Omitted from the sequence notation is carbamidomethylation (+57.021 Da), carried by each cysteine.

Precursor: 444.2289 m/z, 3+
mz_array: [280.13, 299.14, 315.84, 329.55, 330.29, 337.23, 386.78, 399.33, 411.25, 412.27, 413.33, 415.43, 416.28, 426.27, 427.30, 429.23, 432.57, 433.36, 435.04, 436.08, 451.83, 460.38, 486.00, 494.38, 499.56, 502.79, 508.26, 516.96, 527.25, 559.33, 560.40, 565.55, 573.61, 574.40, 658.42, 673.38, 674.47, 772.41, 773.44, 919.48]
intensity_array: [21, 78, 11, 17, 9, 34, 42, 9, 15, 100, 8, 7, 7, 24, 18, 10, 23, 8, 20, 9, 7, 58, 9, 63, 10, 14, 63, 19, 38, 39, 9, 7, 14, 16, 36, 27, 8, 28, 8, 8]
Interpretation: K(+8)QDFMNFLNR(+10)
Confidence in the match: confident
Mods: a heavy SILAC label on K1 and a heavy SILAC label on R10
Molecular formula: C46[13C]12H89N11[15N]6O16S
Calculated mass: 1329.6619 Da
Precursor mass error: +2.3 ppm
Share of listed intensity explained: 61%
Protein's organism: Staphylococcus aureus
Neutral mass: 1329.665 Da
Peak annotations:
m/z 299.14: y(2)
m/z 412.27: y(3)
m/z 559.33: y(4)
m/z 280.13: y(4)++
m/z 673.38: y(5)
m/z 337.23: y(5)++
m/z 527.25: b(4)
m/z 658.42: b(5)
m/z 329.55: b(5)++
m/z 772.41: b(6)
m/z 386.78: b(6)++
m/z 919.48: b(7)
m/z 460.38: b(7)++
m/z 516.96: b(8)++
m/z 413.33: y(3) isotope
m/z 560.40: y(4) isotope
m/z 674.47: y(5) isotope
m/z 773.44: b(6) isotope

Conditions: Sample source (organism): Staphylococcus aureus subsp. aureus str. Newman. Protease for the digest: trypsin. The fragmentation method was CID. Fragment masses are of low resolution, good to about 0.5 m/z.